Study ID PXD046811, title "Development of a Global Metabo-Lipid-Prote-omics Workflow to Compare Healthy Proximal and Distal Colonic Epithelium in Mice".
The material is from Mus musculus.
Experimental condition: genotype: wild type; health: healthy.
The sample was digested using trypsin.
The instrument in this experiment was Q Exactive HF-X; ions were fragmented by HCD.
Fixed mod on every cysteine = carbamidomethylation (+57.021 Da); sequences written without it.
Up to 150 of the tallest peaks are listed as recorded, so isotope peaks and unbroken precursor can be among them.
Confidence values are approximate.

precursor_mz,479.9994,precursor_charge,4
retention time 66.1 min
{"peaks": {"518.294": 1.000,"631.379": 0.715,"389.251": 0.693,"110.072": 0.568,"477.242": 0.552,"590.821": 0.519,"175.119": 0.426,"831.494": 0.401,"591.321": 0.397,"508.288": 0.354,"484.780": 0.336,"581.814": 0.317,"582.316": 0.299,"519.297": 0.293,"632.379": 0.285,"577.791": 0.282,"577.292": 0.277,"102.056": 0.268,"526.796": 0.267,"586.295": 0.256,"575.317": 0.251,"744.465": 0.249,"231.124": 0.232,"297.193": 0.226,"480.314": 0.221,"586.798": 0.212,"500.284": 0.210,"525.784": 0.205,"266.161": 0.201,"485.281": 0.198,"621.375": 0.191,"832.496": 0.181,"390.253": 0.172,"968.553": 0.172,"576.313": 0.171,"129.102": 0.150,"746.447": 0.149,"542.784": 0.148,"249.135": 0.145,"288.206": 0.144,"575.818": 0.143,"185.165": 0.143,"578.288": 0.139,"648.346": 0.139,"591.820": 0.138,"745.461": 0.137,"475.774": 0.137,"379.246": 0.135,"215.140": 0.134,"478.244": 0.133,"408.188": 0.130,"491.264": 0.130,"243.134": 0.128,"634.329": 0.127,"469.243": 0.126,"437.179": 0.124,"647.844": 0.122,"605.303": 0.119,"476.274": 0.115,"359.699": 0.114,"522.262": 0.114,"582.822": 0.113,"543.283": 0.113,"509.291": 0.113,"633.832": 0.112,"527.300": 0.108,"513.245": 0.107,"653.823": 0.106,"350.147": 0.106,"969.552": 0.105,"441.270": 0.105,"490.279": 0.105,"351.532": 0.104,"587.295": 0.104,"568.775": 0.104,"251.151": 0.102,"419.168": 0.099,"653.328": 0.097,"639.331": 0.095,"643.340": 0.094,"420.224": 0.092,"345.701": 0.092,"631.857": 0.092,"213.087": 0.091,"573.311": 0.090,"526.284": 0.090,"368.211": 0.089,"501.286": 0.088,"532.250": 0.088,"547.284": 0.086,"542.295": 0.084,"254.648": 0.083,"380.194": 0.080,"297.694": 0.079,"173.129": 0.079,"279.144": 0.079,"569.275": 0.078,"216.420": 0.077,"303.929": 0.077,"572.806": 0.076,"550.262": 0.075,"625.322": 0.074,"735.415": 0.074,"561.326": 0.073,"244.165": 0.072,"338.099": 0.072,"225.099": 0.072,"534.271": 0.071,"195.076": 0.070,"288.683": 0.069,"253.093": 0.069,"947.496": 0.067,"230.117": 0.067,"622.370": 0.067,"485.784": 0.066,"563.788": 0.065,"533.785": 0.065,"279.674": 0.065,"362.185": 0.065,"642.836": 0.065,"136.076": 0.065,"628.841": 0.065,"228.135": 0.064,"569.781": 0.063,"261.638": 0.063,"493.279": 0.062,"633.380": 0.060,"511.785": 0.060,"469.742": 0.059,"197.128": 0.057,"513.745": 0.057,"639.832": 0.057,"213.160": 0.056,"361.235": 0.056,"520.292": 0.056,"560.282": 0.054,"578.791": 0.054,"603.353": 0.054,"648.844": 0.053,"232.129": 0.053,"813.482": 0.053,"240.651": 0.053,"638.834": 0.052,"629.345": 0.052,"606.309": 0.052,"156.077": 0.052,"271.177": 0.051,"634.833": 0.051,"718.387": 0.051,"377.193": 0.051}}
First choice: VKNAYEESLDHLETLR (prob. 90%)
Mods: none
Monoisotopic mass: 1915.9640 Da
Matched intensity: 25%
Species: Mus musculus
Measured neutral mass: 1915.968 Da
Residues the ladder does not order: V1-Y5, S8-H11
Fragment ions:
102.056 → imm E
110.072 → imm H
136.076 → imm Y
175.119 → y1
271.177 → y2-NH3
288.206 → y2
362.185 → int HLE-H2O
380.194 → int HLE
389.251 → y3
390.253 → y3+i
500.284 → y4-H2O
501.286 → y4-H2O+i
518.294 → y4
519.297 → y4+i
533.785 → y9-NH3²⁺
542.295 → y9²⁺
576.313 → b5
631.379 → y5
632.379 → y5+i
633.380 → y5+2i